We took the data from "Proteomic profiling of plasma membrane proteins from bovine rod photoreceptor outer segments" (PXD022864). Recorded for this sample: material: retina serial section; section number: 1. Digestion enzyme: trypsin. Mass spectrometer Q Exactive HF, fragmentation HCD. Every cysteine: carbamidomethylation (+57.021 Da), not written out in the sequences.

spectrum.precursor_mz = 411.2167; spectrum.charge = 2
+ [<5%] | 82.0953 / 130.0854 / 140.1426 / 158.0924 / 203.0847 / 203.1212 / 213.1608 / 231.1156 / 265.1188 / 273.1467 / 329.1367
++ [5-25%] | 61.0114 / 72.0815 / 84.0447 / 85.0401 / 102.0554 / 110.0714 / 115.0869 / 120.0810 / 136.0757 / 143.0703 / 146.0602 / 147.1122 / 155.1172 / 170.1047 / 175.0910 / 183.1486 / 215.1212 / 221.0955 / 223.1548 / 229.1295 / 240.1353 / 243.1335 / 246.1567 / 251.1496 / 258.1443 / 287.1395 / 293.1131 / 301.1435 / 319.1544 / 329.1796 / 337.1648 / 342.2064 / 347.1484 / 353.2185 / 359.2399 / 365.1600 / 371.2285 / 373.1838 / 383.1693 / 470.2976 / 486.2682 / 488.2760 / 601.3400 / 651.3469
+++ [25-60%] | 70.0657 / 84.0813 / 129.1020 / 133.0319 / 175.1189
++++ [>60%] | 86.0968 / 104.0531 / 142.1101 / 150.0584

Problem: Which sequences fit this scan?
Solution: KEIVMAM (highly likely, 95%)

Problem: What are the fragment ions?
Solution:
86.0968 → immonium L/I
150.0584 → y1
104.0531 → immonium M
84.0813 → immonium K-17
221.0955 → y2
258.1443 → b2
470.2976 → b4
371.2285 → b3
72.0815 → immonium V
240.1353 → b2-18
102.0554 → immonium E
84.0447 → immonium E-18
601.3400 → b5
353.2185 → b3-18
203.0847 → y2-18